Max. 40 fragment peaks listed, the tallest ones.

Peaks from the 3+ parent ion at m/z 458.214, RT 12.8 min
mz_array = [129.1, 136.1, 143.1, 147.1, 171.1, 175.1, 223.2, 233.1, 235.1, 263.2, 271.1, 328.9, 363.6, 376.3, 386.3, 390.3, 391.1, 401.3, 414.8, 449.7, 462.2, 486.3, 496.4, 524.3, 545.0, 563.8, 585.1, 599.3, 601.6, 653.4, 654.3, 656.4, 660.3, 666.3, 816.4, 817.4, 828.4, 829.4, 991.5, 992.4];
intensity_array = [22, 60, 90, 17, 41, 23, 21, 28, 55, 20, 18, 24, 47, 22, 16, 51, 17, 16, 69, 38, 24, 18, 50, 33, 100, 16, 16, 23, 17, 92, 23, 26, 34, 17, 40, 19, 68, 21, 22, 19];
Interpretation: AVNPYGDGHASER (near certain)
Molecular formula: C57H85N19O21
Monoisotopic mass: 1371.6167 Da
Backbone bonds with an ion: 9 of 12
Source protein: UDP-N-acetylglucosamine 2-epimerase (non-hydrolyzing) (Ccel_0262, B8I569)
Protein positions: 729-741
Order not fixed by the main ion series: A1-V2, A10-E12
Assigned peaks:
mz,ion
175.1,y1
462.2,y4
599.3,y5
656.4,y6
328.9,y6²⁺
386.3,y7²⁺
828.4,y8
414.8,y8²⁺
991.5,y9
496.4,y9²⁺
545.0,y10²⁺
363.6,y10³⁺
601.6,y11²⁺
171.1,b2
143.1,a2
136.1,immonium Y
829.4,y8 13C

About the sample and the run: Sample conditions: organism: Ruminiclostridium cellulolyticum + Desulfovibrio vulgaris + Methanospirillum hungatei + Methanosaeta concilii; strain: H10 + Hildenborough + JF-1 + GP6; material: cells (quad-culture cell pellet); medium: modified VM medium with 10 g/L cellulose. The proteins were cleaved with trypsin. Mass spectrometer LTQ Orbitrap Elite, fragmentation HCD. Fragments were measured at unit resolution, so match them within 0.5 m/z.